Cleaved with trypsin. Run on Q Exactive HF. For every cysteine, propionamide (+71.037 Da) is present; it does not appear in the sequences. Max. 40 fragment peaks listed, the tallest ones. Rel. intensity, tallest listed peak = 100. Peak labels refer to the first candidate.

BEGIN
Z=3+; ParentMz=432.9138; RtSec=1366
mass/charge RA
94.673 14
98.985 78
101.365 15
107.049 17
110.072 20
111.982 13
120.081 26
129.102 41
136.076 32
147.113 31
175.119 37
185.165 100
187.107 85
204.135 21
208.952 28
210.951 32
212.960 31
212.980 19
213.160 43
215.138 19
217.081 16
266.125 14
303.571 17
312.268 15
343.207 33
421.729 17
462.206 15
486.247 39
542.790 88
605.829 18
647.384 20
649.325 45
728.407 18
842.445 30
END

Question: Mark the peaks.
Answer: {"y3": 343.207, "y6": 728.407, "y7": 842.445, "y7(2+)": 421.729, "y8(2+)": 486.247, "y9(2+)": 542.790, "b2": 213.160, "a2": 185.165}

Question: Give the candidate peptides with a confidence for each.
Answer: LVIENQEKPRA (almost certain, 99%)

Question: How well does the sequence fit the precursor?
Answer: The error is -0.1 ppm relative to the theoretical m/z of 432.9139.